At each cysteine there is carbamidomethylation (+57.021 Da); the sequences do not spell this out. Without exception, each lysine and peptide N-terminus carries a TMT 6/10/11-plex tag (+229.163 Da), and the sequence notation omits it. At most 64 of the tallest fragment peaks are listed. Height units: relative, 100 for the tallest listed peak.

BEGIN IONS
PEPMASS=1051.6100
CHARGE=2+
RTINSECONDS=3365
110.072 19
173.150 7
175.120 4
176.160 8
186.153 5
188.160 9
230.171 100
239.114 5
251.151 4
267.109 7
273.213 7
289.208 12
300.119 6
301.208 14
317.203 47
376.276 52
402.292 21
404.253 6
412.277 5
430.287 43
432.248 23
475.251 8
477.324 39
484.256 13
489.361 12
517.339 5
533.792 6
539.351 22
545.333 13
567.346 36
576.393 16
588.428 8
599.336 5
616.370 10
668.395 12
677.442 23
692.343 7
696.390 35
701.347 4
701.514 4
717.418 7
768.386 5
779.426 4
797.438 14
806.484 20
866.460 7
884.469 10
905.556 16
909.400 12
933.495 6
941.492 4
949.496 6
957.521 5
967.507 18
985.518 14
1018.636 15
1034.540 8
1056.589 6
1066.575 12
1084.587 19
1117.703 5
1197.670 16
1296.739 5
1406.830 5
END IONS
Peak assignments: y1 (376.276) | y2 (489.361) | y3 (588.428) | y4 (701.514) | b1 (301.208) | b2 (432.248) | b3 (545.333) | b4 (616.370) | b5 (717.418) | b7 (933.495) | b8 (1034.540) | b11++ (701.347) | b11-H2O++ (692.343) | a1 (273.213) | a2 (404.253) | a3 (517.339) | immonium H (110.072) | tag ion (230.171)
Sequence: AMIATSETHTELVIK, probability 99%
Formula: C87[13C]8H162N20[15N]2O28S
Precursor mass error: +9.3 ppm
Backbone bonds with an ion: 11 of 14
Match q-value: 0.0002

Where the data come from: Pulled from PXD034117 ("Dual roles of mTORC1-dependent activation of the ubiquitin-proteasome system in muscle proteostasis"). Derived from Mus musculus. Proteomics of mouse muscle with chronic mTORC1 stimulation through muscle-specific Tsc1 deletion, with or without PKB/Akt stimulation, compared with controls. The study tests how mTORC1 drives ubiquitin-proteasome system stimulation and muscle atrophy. Experimental condition: material: skeletal muscle. Digestion enzyme: trypsin. The instrument in this experiment was Q Exactive HF.